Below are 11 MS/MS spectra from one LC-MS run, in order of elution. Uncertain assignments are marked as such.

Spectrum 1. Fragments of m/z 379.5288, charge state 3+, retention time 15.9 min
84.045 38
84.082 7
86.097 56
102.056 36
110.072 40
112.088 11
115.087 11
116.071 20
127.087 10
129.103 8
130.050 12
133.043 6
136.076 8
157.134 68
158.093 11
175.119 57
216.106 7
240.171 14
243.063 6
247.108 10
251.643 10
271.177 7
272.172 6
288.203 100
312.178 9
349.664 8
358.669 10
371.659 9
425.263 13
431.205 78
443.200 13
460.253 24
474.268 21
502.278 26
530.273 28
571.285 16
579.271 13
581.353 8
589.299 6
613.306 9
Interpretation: EYRVEGDLR
P(correct): 0.90
Mods: none | Formula: C48H77N15O17 | Monoisotopic mass: 1135.5622 Da | Observed mass: 1135.565 Da
Ions assigned:
y1: 175.12
y2: 288.20
y4: 460.25
y5: 589.30
y1-NH3: 158.09
y2-NH3: 271.18
y5-H2O: 571.29
b3-H2O: 431.21
b3-H2O++: 216.11
b4-H2O: 530.27
b6-H2O++: 358.67
a1: 102.06
imm. E-H2O: 84.05
imm. L/I: 86.10
imm. R-NH3: 112.09
imm. Y: 136.08

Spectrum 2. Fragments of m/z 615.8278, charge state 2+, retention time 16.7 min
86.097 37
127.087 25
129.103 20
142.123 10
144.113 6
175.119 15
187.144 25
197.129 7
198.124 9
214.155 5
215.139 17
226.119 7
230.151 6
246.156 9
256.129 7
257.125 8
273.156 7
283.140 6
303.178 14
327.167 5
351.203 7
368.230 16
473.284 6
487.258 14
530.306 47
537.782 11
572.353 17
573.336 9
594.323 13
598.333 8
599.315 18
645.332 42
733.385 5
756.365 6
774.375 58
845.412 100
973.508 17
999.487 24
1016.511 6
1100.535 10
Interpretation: QGQALTASEVAR
P(correct): 0.50
Observed mass: 1229.641 Da
Ions assigned:
y1: 175.12
y2: 246.16
y7: 733.39
b6: 599.32
imm. L/I: 86.10

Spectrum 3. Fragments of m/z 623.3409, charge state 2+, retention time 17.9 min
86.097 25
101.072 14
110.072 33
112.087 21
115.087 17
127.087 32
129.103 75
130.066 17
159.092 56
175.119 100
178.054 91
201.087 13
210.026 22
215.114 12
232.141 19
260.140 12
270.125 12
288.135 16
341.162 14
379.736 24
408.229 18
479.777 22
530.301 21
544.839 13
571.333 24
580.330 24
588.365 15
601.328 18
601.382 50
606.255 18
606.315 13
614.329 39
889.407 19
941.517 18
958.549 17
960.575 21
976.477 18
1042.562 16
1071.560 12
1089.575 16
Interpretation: WTAEAVGTVRR
P(correct): 0.90
Mods: none | Formula: C54H88N18O16 | Monoisotopic mass: 1244.6626 Da | Observed mass: 1244.667 Da
Ions assigned:
y1: 175.12
y5: 588.37
y7++: 379.74
y9: 958.55
y9++: 479.78
y10++: 530.30
b2: 288.14
b10: 1071.56
y5-NH3: 571.33
y9-NH3: 941.52
y10-NH3: 1042.56
b2-H2O: 270.13
b3-H2O: 341.16
a2: 260.14
precursor-H2O++: 614.33
int. AE: 201.09
imm. R-NH3: 112.09
imm. W: 159.09

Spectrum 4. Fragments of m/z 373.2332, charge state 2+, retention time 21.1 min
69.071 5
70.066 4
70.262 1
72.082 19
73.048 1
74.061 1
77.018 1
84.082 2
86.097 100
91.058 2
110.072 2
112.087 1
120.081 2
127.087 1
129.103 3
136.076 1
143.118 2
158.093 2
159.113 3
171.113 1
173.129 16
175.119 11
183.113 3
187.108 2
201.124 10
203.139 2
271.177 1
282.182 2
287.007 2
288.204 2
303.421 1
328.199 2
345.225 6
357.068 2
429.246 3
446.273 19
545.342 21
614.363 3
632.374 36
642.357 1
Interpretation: ISVTGLR
P(correct): 0.95
Mods: none | Formula: C32H60N10O10 | Monoisotopic mass: 744.4494 Da | Observed mass: 744.452 Da
Ions assigned:
y1: 175.12
y2: 288.20
y3: 345.23
y4: 446.27
y5: 545.34
y6: 632.37
b2: 201.12
y1-NH3: 158.09
y2-NH3: 271.18
y3-NH3: 328.20
y4-NH3: 429.25
y6-H2O: 614.36
b2-H2O: 183.11
b3-H2O: 282.18
a2: 173.13
int. GL-CO: 143.12
int. SV-CO: 159.11
int. GL: 171.11
int. SV: 187.11
imm. V: 72.08
imm. T: 74.06
imm. L/I: 86.10
imm. R-NH3: 112.09

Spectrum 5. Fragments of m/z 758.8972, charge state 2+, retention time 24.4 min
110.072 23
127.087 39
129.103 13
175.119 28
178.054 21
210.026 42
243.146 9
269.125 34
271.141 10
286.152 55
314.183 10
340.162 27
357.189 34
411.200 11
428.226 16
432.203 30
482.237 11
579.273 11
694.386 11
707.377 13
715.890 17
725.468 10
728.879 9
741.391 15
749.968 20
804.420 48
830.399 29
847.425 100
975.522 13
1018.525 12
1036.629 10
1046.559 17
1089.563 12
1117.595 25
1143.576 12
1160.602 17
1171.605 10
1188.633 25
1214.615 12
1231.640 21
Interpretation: no peptide assigned
Observed mass: 1515.780 Da

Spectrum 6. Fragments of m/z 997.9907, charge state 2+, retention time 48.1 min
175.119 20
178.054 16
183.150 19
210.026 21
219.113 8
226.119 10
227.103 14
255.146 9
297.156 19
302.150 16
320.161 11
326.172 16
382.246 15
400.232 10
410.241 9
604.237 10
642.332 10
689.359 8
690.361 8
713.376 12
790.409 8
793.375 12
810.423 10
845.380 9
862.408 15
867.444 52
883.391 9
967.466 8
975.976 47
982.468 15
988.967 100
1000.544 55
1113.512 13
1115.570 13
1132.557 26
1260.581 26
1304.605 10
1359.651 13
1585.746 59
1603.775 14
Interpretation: AGAPIPEVFMDGPAGPAQNR
P(correct): 0.98
Mods: none | Formula: C87H135N25O27S | Monoisotopic mass: 1993.9680 Da | Observed mass: 1993.967 Da
Ions assigned:
y1: 175.12
y6: 642.33
y7: 713.38
y8: 810.42
y9: 867.44
y10: 982.47
y11: 1113.51
y12: 1260.58
y13: 1359.65
y15: 1585.75
y15++: 793.38
b4: 297.16
b5: 410.24
a5: 382.25
int. GAP: 226.12
int. PE: 227.10
int. PEV: 326.17

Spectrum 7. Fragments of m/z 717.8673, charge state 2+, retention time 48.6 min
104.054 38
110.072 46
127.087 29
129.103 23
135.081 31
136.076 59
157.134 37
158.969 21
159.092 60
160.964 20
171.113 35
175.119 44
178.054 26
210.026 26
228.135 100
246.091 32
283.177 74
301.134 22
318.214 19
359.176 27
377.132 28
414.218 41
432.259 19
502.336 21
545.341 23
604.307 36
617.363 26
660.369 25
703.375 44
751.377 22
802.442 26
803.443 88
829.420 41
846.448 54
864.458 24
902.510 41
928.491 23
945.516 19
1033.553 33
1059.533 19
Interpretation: no confident match
Observed mass: 1433.720 Da

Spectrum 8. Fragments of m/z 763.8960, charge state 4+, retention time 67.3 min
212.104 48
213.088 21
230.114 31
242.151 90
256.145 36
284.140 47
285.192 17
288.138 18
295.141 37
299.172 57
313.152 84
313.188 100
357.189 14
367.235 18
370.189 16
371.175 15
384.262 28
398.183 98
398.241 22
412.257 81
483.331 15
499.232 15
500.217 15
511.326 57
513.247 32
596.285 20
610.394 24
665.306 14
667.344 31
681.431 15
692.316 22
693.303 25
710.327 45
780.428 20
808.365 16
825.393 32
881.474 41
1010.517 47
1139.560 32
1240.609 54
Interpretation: no confident match
Observed mass: 3051.555 Da

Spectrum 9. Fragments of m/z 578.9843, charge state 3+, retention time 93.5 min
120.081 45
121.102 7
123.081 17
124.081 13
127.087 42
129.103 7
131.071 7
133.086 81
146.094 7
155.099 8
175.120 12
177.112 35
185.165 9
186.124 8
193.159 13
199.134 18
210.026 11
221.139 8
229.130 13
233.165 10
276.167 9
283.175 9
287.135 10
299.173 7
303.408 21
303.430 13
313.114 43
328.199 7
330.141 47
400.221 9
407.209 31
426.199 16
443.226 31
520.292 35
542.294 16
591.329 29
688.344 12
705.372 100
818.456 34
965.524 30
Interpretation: no peptide assigned
Observed mass: 1733.931 Da

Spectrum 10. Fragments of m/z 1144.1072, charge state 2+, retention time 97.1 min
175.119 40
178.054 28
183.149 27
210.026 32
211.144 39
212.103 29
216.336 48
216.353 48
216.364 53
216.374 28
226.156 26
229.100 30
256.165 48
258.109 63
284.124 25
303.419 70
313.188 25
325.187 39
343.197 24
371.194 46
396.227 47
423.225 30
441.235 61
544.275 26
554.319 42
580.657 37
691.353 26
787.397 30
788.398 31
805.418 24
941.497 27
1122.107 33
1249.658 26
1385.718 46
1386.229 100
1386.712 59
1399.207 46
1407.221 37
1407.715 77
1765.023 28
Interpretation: none found
Observed mass: 2286.200 Da

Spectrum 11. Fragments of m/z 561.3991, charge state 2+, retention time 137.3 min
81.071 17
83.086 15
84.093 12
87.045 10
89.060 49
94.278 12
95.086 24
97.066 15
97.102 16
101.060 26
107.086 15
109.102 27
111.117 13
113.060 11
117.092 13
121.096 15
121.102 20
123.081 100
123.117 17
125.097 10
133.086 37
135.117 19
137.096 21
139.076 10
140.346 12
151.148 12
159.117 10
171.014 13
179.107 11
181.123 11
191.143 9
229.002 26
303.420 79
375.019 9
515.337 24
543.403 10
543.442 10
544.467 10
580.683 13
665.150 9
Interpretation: no confident match
Observed mass: 1120.784 Da

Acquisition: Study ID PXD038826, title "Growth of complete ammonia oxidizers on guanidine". Sample species: Candidatus Nitrospira inopinata. Proteomics of the comammox bacterium Nitrospira inopinata grown on guanidine or ammonium as sole substrate. The design compares protein expression between the two substrate treatments, with replicate cultures. Cleaved with trypsin. The mass spectrometer used was Q Exactive HF, with HCD as the fragmentation method.